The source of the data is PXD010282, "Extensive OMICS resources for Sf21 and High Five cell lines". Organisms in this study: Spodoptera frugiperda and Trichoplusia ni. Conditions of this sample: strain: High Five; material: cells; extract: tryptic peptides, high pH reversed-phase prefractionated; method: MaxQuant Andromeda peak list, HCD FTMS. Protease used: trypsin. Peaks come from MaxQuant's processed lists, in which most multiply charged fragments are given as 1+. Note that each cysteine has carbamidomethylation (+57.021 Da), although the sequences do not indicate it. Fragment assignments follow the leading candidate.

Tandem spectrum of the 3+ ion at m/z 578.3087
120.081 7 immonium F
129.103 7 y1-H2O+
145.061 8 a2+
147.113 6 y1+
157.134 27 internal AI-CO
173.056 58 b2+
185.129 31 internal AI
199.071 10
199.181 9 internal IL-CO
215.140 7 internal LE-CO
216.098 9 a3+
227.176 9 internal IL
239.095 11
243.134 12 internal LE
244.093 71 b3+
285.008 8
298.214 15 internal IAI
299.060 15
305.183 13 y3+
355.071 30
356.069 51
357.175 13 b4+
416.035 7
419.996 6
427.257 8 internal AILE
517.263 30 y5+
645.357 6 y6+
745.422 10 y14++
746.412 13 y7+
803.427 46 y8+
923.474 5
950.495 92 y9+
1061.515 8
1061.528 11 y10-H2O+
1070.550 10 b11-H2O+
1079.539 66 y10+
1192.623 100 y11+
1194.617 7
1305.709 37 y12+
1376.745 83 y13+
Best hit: DGAIAILEFGTKPDGTK - near certain
Modifications: none
Molecular formula: C77H125N19O26
Theoretical neutral mass: 1731.9043 Da
Mass error: -0.0 ppm
Intensity explained: 84%
Cleavages seen: 13 of 16
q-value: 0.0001
Source protein: Gem-associated protein 5-like (LOC113507272, A0A7E5WYK4)
Residues: 741-757
Stretches of unproven order: D1-G2, P13-D14, G15-T16